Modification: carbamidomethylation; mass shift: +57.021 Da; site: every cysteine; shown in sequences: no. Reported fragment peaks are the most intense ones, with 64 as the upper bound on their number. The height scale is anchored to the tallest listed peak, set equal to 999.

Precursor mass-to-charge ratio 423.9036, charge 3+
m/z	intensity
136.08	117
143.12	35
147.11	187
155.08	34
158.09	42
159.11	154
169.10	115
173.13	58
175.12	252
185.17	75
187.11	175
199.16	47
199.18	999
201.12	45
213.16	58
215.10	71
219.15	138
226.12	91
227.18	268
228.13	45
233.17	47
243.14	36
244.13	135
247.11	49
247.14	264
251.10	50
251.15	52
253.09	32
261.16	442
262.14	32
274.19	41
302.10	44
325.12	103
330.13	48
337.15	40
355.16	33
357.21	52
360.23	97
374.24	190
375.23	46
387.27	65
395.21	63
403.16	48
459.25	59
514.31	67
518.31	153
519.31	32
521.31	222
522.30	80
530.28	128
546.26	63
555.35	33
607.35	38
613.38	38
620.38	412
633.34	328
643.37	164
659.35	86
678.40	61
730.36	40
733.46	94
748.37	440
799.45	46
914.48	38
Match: LLEDGVLAFHR
Chance of being right: 99%
PTMs: none; Molecular formula: C58H92N16O16; Calculated mass: 1268.6877 Da; Precursor mass error: +1.0 ppm; Explained intensity: 26%; Cleavages seen: 6 of 10; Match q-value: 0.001; From protein: Excisionase (Rmet_2344, Q1LKV5); Taxon: Cupriavidus metallidurans
Fragment ions:
y1: 175.12
y3: 459.25
y4: 530.28
y5: 643.37
y8: 914.48
b2: 227.18
y1-NH3: 158.09
a2: 199.18
internal-EDG: 302.10

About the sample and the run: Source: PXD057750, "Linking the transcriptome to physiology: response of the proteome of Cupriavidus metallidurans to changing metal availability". The sample was taken from Cupriavidus metallidurans CH34. Proteins were subjected to digestion with trypsin. Spectra from Orbitrap Exploris 480, fragmentation method HCD.